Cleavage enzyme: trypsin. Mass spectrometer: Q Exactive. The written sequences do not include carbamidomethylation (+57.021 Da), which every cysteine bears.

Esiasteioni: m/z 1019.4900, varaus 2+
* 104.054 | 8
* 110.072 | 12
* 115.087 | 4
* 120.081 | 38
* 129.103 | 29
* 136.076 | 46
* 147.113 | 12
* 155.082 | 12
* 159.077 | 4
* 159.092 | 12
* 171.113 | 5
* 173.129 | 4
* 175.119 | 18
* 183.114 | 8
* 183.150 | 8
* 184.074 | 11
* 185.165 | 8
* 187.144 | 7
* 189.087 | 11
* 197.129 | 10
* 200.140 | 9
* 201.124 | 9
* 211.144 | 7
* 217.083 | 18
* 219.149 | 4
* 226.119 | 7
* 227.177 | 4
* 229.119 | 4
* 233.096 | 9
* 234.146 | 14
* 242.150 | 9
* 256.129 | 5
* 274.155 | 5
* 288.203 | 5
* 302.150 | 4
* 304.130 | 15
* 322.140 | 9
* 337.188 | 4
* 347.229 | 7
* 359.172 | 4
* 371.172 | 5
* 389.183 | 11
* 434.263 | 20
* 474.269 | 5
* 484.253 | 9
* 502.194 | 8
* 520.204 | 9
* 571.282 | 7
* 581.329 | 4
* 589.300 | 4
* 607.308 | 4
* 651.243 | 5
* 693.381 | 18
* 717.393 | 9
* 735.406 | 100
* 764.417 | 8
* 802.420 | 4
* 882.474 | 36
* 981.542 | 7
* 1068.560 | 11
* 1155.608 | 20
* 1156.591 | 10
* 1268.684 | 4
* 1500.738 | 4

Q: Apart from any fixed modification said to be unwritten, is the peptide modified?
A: The answer is no.

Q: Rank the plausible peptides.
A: SEYGTMTLSSVFPGFSLSK
How sure: secure

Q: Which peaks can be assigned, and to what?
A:
| m/z | ion |
|---|---|
| 147.113 | y1 |
| 234.146 | y2 |
| 347.229 | y3 |
| 434.263 | y4 |
| 581.329 | y5 |
| 735.406 | y7 |
| 882.474 | y8 |
| 981.542 | y9 |
| 1068.560 | y10 |
| 1155.608 | y11 |
| 1268.684 | y12 |
| 217.083 | b2 |
| 129.103 | y1-H2O |
| 717.393 | y7-H2O |
| 520.204 | b5-H2O |
| 651.243 | b6-H2O |
| 189.087 | a2 |
| 155.082 | internal PG |
| 159.077 | internal GT |
| 173.129 | internal LS-CO |
| 183.114 | internal LS-H2O |
| 201.124 | internal LS |
| 233.096 | internal TM |
| 302.150 | internal FPG |
| 304.130 | internal YGT-H2O |
| 322.140 | internal YGT |
| 389.183 | internal PGFS |
| 589.300 | internal PGFSLS |
| 104.054 | immonium M |
| 120.081 | immonium F |
| 136.076 | immonium Y |

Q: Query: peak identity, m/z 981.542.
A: The peak at m/z 981.542 is the ion y9, which here means the last 9 residues (VFPGFSLSK), charge 1+.